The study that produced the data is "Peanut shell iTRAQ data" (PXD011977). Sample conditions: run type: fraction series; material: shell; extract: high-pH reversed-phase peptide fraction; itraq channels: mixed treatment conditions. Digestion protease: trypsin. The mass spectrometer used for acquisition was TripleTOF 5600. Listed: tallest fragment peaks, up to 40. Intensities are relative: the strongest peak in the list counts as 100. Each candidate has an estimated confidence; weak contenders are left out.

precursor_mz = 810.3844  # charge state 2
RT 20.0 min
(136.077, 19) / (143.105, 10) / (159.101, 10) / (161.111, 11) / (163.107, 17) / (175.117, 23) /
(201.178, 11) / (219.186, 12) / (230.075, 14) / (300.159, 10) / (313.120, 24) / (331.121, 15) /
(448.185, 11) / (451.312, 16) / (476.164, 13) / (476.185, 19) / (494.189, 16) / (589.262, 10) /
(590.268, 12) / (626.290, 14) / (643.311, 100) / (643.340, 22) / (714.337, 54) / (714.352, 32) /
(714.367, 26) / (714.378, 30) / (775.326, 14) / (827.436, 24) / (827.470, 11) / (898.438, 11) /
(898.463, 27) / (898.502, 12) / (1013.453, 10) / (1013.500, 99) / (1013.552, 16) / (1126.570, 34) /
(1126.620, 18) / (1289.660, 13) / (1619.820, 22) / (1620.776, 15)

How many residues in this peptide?
Number of residues: 17.

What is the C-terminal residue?
R = arginine.

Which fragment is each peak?
175.117: y1; 643.311: y7; 714.352: y8; 827.436: y9; 898.463: y10; 1013.500: y11; 1126.570: y12; 1289.660: y13; 230.075: b3; 331.121: b4; 494.189: b5; 626.290: y7-NH3; 313.120: b4-H2O; 476.185: b5-H2O; 589.262: b6-H2O; 775.326: b8-H2O; 136.077: Y immonium

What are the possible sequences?
DGGTYIDAIAPGGAADR
Certainty: 0.99

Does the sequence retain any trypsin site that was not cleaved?
No missed cleavages.

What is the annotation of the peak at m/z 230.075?
m/z 230.075 represents b3, namely the first 3 residues (DGG), charge 1+.

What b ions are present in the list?
b3, b4 and b5.